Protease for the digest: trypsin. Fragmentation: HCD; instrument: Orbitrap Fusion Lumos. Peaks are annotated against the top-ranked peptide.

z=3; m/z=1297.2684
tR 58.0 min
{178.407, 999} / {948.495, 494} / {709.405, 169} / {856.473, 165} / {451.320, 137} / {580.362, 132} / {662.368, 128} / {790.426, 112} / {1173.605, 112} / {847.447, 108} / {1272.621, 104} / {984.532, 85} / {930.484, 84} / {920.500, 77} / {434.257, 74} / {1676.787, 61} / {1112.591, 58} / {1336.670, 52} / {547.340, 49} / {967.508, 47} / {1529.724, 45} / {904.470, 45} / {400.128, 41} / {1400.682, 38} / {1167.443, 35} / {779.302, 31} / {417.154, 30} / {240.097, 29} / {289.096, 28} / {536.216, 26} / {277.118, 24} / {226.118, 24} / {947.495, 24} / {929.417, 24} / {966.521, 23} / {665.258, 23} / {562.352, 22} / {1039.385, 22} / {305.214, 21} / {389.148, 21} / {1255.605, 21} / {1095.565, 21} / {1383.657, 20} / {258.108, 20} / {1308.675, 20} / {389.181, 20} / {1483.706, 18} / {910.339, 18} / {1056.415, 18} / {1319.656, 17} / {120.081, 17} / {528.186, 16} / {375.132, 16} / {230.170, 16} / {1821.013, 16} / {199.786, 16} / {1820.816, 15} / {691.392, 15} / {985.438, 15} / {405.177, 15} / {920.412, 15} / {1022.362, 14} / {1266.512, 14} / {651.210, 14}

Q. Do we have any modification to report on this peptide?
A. Yes, list a TMTpro tag on the N-terminus, oxidation on M10, carbamidomethylation on C20 and a TMTpro tag on K26.

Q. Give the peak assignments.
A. {"451.320": "y1", "580.362": "y2", "709.405": "y3", "856.473": "y4", "984.532": "y5", "1112.591": "y6", "1272.621": "y7", "1400.682": "y8", "1529.724": "y9", "1676.787": "y10", "434.257": "b1", "547.340": "b2", "662.368": "b3", "790.426": "b4", "847.447": "b5", "948.495": "b6", "1173.605": "b8", "1336.670": "b9", "1483.706": "b10", "562.352": "y2-18", "691.392": "y3-18", "966.521": "y5-18", "967.508": "y5-17", "1095.565": "y6-17", "1255.605": "y7-17", "1383.657": "y8-17", "930.484": "b6-18", "920.500": "a6", "1308.675": "a9", "226.118": "int(PQ)", "240.097": "int(EQ-18)", "258.108": "int(EQ)", "277.118": "int(FE)", "289.096": "int(QC[Carbamidomethyl])", "375.132": "int(ENM)", "389.148": "int(MEQ)", "389.181": "int(PQY)", "405.177": "int(FEQ)", "417.154": "int(QC[Carbamidomethyl]Q)", "536.216": "int(PQYM[Oxidation])", "665.258": "int(PQYM[Oxidation]E)", "779.302": "int(PQYM[Oxidation]EN)", "120.081": "Imm-F", "305.214": "intact tag"}

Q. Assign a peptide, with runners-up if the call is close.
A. [TMTpro]-ELDQGTPQYM[Oxidation]ENMEQVFEQC[Carbamidomethyl]QQFEEK[TMTpro]
Chance of being right: 0.85
Other contenders: [TMTpro]-ELDQGTPQYMENM[Oxidation]EQVFEQC[Carbamidomethyl]QQFEEK[TMTpro] (0.10)
The site of the modification is ambiguous.

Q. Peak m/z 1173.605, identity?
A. That's b8 at m/z 1173.605, in other words the first 8 residues (ELDQGTPQ), charge 1+.

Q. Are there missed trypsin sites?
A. No, none.

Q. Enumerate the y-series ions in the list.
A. y1, y2, y3, y4, y5, y6, y7, y8, y9 and y10.

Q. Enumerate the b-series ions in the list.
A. b1, b2, b3, b4, b5, b6, b8, b9 and b10.